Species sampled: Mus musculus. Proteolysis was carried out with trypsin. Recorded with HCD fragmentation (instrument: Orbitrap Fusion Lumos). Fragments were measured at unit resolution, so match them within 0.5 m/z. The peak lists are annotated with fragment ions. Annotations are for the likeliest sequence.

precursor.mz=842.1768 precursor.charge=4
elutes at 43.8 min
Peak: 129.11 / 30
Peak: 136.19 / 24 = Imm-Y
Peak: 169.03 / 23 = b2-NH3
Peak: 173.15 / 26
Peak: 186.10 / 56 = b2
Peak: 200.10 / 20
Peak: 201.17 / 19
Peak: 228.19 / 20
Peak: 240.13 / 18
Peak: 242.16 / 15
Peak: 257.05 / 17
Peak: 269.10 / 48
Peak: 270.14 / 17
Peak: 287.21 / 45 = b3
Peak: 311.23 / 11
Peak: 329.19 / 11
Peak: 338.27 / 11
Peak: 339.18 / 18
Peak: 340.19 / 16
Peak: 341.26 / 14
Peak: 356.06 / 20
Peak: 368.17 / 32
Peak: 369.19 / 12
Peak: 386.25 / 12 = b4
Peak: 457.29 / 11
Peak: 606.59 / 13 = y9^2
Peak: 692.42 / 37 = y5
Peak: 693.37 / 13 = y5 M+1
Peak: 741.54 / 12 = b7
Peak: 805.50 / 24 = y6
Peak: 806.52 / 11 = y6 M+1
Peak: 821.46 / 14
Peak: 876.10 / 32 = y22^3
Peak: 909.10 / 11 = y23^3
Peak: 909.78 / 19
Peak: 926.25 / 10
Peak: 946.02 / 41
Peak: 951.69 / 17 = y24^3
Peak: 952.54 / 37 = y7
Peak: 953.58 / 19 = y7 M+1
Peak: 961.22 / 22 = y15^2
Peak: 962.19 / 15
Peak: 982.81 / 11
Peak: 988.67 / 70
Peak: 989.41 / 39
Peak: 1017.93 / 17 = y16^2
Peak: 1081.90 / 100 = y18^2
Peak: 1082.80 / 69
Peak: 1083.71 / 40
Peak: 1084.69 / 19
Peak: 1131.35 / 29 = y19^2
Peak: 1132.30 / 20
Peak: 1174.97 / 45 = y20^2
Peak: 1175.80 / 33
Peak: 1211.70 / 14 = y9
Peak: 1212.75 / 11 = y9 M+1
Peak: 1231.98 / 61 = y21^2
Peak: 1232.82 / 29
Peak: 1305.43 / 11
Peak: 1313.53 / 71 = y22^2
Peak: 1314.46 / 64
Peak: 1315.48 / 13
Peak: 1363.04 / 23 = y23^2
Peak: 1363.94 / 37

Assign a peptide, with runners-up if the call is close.
GQTVQQVYNSVGALAKSMYEKMFLWMVTR, confident

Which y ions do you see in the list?
y5, y6, y7, y9, y15, y16, y18, y19, y20, y21, y22, y23 and y24.

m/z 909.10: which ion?
Identity of m/z 909.10: y23^3 - the last 23 residues (VYNSVGALAKSMYEKMFLWMVTR), charge 3+.